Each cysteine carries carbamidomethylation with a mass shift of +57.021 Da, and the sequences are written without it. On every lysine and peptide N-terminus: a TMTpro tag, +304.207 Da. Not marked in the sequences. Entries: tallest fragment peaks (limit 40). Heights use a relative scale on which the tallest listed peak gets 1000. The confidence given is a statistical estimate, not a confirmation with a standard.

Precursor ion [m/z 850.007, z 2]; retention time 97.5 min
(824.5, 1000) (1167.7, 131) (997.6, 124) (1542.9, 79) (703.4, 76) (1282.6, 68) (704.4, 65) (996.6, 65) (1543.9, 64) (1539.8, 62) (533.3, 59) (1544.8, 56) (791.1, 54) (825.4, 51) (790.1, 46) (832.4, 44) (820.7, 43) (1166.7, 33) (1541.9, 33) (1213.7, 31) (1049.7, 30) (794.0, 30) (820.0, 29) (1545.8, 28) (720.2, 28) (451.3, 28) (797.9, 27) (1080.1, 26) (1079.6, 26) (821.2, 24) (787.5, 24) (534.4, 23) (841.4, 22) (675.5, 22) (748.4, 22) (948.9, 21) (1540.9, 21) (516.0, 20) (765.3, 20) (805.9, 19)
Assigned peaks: 996.6 (y10) | 1166.7 (y12) | 533.3 (b2) | 703.4 (b4) | 675.5 (a4) | 534.4 (b2 13C)
Potential peptides:
- LDGIPLAVELAAGR | toss-up

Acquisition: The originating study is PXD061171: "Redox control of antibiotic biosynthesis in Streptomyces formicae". This sample is of Streptomyces formicae origin. Sample conditions: material: whole-cell biomass; medium: SFM agar; time: 5 days growth. For digestion, trypsin was used. Mass spectrometer Orbitrap Eclipse, fragmentation CID. The fragment scans are low resolution (about ±0.5 m/z).